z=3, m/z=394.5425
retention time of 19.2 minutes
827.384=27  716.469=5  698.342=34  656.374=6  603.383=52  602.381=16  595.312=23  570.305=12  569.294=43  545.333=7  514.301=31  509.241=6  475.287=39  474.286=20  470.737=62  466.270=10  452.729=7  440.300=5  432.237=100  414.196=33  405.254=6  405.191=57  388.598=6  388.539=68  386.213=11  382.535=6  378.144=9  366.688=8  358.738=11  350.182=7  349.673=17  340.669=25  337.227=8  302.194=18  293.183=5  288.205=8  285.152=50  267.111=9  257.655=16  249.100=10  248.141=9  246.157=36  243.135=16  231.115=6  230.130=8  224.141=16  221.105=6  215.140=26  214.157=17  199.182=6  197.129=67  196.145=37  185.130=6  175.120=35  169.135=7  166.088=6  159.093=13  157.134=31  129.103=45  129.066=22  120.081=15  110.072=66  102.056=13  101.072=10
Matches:
1) QILEEHWAR	0.99
Modified residues: none
Protein match: Precorrin-2 C20-methyltransferase (SAMN02745219_00953, A0A1M6DKB7)
Observed mass: 1180.606 Da
Residues the ladder does not order: Q1-I2
Peak annotations: a1 (101.072), imm. E (102.056), imm. H (110.072), imm. W (159.093), y1 (175.120), a2 (214.157), int LE-CO (215.140), b2-H2O (224.141), int LE (243.135), y2 (246.157), int EH-H2O (249.100), int EH (267.111), y4^2 (285.152), b3-H2O (337.227), y5-H2O^2 (340.669), y5^2 (349.673), b6-H2O^2 (366.688), p-H2O^3 (388.539), y6-H2O^2 (405.191), y6^2 (414.196), y3 (432.237), b4-H2O (466.270), y7^2 (470.737), int LEEH (509.241), y4 (569.294), b5-H2O (595.312), y5 (698.342), y6 (827.384)

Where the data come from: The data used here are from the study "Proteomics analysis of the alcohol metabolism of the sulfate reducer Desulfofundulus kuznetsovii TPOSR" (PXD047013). The biological source of the sample is Desulfofundulus sp. TPOSR. Recorded for this sample: strain: TPOSR (DSM 110707); genome: GCF_011393055.1; material: cells; treatment: methanol (20 mM) as electron donor; time: mid-exponential phase. Proteins were subjected to digestion with trypsin. Mass spectrometer: Orbitrap Exploris 480. Fragmentation method: HCD.